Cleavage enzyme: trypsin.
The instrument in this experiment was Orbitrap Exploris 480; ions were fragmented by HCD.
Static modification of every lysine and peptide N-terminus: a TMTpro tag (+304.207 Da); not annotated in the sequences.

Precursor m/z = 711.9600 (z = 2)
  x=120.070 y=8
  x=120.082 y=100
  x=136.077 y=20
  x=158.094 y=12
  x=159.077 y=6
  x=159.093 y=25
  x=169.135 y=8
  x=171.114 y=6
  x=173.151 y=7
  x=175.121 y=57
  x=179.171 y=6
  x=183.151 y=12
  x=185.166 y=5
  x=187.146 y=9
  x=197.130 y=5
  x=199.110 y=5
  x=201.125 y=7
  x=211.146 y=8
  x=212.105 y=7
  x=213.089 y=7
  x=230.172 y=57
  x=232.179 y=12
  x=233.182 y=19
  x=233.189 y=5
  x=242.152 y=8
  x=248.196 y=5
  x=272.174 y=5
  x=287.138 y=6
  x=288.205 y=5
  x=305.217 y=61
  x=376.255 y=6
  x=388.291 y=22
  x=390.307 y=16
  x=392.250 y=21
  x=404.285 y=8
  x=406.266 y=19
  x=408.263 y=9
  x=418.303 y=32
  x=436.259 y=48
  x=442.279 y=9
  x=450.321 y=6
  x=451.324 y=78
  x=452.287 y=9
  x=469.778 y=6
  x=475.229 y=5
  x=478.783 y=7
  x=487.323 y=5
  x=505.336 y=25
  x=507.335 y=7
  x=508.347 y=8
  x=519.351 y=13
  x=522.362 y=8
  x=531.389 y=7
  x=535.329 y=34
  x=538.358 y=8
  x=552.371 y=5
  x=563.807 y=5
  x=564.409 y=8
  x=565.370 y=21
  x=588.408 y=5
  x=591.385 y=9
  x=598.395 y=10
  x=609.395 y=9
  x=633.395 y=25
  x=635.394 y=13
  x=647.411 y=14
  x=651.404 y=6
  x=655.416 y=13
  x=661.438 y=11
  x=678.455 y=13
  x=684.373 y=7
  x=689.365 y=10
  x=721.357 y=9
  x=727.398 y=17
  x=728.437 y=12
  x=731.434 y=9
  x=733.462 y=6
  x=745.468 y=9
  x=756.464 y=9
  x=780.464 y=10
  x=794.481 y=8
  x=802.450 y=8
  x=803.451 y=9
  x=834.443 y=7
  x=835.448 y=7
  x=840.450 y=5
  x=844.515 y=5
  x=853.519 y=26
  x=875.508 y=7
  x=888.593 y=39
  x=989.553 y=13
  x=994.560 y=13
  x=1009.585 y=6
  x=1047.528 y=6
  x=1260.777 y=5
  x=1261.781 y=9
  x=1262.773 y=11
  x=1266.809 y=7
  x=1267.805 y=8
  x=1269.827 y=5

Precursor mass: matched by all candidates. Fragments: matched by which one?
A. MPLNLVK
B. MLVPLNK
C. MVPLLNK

C: MVPLLNK.

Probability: 98%
Explained peaks: 451.324 (y1 +K), 565.370 (y2 +N), 678.455 (y3 +L), 888.593 (y5 +PL), 436.259 (b1 +M), 535.329 (b2 +V), 745.468 (b4 +PL), 408.263 (a1), 507.335 (a2), 305.217 (cleaved tag)